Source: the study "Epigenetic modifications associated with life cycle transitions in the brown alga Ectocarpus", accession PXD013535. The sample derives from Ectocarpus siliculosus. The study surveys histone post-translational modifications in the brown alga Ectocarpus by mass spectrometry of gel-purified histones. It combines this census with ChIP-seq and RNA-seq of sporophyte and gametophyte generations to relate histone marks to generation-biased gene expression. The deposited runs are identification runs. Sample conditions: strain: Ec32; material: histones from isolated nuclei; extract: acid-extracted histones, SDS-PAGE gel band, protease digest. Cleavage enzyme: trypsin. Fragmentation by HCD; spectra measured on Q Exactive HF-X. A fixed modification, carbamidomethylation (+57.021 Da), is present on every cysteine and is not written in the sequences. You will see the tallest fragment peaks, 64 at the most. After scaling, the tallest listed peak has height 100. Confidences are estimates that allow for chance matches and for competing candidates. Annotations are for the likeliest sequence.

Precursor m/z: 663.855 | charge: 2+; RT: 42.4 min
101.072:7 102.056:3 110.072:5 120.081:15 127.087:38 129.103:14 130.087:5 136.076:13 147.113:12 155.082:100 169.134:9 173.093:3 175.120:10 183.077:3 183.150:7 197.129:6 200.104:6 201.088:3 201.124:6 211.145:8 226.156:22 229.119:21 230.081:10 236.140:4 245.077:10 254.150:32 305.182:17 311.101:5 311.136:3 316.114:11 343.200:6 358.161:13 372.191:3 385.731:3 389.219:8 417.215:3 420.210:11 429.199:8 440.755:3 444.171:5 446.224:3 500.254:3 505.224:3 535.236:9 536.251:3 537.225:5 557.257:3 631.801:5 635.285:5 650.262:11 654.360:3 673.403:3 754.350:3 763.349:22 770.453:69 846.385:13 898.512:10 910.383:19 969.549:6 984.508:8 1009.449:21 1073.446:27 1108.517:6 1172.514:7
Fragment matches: 175.12 -> y1; 673.40 -> y6; 770.45 -> y7; 385.73 -> y7^2; 898.51 -> y8; 969.55 -> y9; 229.12 -> b2; 358.16 -> b3; 429.20 -> b4; 557.26 -> b5; 440.76 -> y8-H2O^2; 201.12 -> a2; 316.11 -> internal DEA; 444.17 -> internal DEAQ; 101.07 -> imm. Q; 102.06 -> imm. E
Peptide candidates:
1. IDEAQPSQALVR - 99%
Cleavages seen: 6 of 11 | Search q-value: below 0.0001 | Residues whose order the peaks leave open: I1-D2, S7-V11
Probably mixed in: GPVYM(+15.99)LDDDGTK, charge 2, m/z 663.80; its peaks: 147.11 -> y1; 155.08 -> b2; 254.15 -> b3; 305.18 -> y3; 417.22 -> b4; 420.21 -> y4; 535.24 -> y5; 650.26 -> y6; 763.35 -> y7; 910.38 -> y8; 1073.45 -> y9; 1172.51 -> y10